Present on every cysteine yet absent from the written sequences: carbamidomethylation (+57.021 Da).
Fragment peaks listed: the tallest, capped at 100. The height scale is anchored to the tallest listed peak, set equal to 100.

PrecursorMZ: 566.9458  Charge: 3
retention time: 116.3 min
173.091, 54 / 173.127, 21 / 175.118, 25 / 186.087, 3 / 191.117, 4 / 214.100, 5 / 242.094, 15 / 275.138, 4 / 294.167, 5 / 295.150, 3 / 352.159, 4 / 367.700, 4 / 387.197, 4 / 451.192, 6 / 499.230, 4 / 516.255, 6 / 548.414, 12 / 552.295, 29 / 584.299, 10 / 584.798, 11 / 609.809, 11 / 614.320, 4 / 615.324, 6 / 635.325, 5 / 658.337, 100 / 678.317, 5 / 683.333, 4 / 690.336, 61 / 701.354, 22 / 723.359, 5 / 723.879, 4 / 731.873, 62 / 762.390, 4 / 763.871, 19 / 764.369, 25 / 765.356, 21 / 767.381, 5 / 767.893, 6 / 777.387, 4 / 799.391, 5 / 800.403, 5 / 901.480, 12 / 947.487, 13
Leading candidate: TAFPDRFVSGGIM[Oxidation]ER
Certainty: confident
Calculated mass: 1697.8195 Da
Mass error: -2.3 ppm
Explained intensity: 76%
Fragment assignments: 175.118 y1, 451.192 y3, 678.317 y6, 765.356 y7, 584.299 y10 2+, 690.336 y12 2+, 763.871 y13 2+, 799.391 y14 2+, 173.091 b2, 387.197 y3-CH4SO, 614.320 y6-CH4SO, 701.354 y7-CH4SO, 947.487 y9-CH4SO, 552.295 y10-CH4SO 2+, 658.337 y12-CH4SO 2+, 731.873 y13-CH4SO 2+, 516.255 int FPDR, 615.324 int PDRFV, 584.798 y10 2+ 13C, 764.369 y13 2+ 13C

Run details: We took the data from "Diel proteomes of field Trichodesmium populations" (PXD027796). The sample: organism: Trichodesmium; material: colonies of mixed morphology; setting: open ocean surface, subtropical Atlantic; extract: SDS protein extract, tryptic digest. Digestion was done with trypsin. Which instrument? Q Exactive HF.